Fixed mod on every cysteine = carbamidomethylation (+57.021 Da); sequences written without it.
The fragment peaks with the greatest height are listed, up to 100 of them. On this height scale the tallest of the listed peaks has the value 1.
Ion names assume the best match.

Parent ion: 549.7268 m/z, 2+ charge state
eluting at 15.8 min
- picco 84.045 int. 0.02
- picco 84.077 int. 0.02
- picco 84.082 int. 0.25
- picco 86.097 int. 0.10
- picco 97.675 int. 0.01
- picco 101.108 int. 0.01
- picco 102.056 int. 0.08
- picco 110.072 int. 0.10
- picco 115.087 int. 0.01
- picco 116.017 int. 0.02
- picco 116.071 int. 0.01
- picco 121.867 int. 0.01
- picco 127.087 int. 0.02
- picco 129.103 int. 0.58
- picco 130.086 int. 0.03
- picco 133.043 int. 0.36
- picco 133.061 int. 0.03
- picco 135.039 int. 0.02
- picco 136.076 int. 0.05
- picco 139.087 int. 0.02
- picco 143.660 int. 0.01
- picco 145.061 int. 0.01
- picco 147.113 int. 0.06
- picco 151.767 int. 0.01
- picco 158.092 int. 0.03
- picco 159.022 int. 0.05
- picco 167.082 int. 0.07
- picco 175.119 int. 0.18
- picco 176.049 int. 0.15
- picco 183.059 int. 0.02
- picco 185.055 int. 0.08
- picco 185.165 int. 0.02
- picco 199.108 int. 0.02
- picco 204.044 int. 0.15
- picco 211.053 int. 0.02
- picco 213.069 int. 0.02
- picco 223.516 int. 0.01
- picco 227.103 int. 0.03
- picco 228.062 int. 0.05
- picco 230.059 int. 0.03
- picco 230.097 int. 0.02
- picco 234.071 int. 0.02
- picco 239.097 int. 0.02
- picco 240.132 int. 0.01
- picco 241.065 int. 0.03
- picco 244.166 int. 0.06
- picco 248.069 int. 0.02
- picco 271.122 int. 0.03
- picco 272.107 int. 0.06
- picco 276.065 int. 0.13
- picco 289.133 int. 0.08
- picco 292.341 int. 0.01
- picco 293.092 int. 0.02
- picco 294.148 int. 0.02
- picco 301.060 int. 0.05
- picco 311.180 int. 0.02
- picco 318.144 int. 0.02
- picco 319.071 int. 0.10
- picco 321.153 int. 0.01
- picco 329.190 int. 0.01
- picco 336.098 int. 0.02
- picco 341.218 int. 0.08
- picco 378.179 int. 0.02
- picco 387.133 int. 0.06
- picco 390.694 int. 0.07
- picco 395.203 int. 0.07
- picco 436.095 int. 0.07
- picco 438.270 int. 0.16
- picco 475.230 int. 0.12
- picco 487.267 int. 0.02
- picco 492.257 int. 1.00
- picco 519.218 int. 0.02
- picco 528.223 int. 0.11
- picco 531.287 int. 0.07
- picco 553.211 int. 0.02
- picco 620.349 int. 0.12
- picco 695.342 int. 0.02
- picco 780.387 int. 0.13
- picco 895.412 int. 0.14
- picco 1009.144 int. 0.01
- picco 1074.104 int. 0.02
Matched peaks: 492.26 y4 | 133.04 immonium C(cam) | 84.08 immonium K-NH3 | 175.12 y1 | 176.05 a1 | 204.04 b1 | 895.41 y7 | 276.07 internal DC | 780.39 y6 | 475.23 y4-NH3 | 620.35 y5 | 319.07 b2 | 289.13 internal CK | 390.69 y6++ | 395.20 y3 | 136.08 immonium Y | 301.06 b2-H2O | 158.09 y1-NH3 | 318.14 internal PGY | 248.07 internal DC-CO | 378.18 y3-NH3 | 321.15 y2-NH3 | 101.11 immonium K
Sequence: [+43.0058]-CDCKPGYR
Confidence: very high, 99%
Modifications: carbamylation on the N-terminus
Elemental formula: C43H67N15O15S2
Calculated mass: 1097.4382 Da
Precursor mass error: +0.7 ppm
Matched intensity: 56%
Bonds covered: 6 of 7
Stretches of unproven order: G6-Y7

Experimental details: The sample originates from Homo sapiens. Recorded for this sample: material: lung tissue; clinical group: lung squamous cell carcinoma tumor; method: label-free LC-MS/MS, Q Exactive, basic reversed-phase fractionation; fraction: bRPLC fraction 07. Proteolysis: trypsin. The peptide ions were fragmented by HCD.